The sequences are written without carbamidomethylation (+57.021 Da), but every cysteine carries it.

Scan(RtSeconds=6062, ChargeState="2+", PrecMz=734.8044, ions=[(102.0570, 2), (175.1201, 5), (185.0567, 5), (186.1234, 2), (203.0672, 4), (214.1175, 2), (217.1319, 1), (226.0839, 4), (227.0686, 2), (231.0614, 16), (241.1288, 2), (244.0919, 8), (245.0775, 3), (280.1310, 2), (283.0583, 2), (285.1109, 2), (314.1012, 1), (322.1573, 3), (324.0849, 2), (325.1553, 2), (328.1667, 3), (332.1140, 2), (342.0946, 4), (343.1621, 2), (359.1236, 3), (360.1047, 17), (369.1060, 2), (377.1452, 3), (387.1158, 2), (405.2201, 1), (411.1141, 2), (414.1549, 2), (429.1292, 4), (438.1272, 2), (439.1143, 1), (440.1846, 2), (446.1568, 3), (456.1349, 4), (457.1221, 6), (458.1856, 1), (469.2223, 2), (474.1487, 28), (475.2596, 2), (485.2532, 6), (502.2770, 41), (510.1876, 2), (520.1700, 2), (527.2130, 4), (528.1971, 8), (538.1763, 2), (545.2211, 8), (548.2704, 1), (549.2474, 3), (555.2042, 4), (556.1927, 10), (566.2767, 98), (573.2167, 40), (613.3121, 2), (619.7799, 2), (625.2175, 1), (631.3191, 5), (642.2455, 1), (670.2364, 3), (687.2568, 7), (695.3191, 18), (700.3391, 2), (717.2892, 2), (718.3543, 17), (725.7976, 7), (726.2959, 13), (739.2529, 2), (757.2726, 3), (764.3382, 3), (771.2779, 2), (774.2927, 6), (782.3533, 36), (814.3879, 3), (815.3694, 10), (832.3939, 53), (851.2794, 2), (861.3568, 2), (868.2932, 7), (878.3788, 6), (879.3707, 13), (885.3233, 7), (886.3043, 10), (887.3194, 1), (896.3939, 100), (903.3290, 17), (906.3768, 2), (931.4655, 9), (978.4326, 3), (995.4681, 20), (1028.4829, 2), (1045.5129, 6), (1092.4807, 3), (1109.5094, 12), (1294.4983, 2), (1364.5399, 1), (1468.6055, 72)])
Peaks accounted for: 175.1201 y1, 322.1573 y2, 726.2959 y5, 896.3939 y7, 244.0919 b3, 359.1236 b4, 458.1856 b5, 573.2167 b6, 1294.4983 b12, 878.3788 y7-H2O, 879.3707 y7-NH3, 1092.4807 y9-H2O, 226.0839 b3-H2O, 440.1846 b5-H2O, 555.2042 b6-H2O, 545.2211 a6, 725.7976 parent-H2O^2, 1468.6055 parent, 343.1621 internal GADV, 102.0570 immonium E
Peptide: DGADVDGIM(ox)QEM(ox)R (high)
Explained intensity: 34%
Cleavages seen: 7 of 12
Observed mass: 1467.594 Da

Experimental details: Sample conditions: organism: Physcomitrella patens. Protease: trypsin. The spectra were recorded on TripleTOF 5600.